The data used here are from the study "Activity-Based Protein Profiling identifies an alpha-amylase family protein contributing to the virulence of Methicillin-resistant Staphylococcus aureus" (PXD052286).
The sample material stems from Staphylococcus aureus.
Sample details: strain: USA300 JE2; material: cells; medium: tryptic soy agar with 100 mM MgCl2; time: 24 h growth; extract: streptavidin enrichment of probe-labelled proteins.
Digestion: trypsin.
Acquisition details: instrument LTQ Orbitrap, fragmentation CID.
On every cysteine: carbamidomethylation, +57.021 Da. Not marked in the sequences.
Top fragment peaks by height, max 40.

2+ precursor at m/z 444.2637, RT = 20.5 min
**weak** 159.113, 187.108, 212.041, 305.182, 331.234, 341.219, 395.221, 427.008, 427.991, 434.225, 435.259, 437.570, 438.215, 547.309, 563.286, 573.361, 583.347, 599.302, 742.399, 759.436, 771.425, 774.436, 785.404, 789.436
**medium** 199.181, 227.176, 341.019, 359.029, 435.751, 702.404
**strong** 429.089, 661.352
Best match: IINIETGK
Confidence in the match: high, 98%
PTMs: none
Precursor mass error: +0.5 ppm
Backbone bonds with an ion: 5 of 7
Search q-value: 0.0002
Protein's organism: Staphylococcus aureus
Annotated peaks: y3 = 305.182, y4 = 434.225, y5 = 547.309, y6 = 661.352, y7 = 774.436, b2 = 227.176, b3 = 341.219, b5 = 583.347, y2-NH3 = 187.108, a2 = 199.181, prec-H2O++ = 435.259, prec-NH3++ = 435.751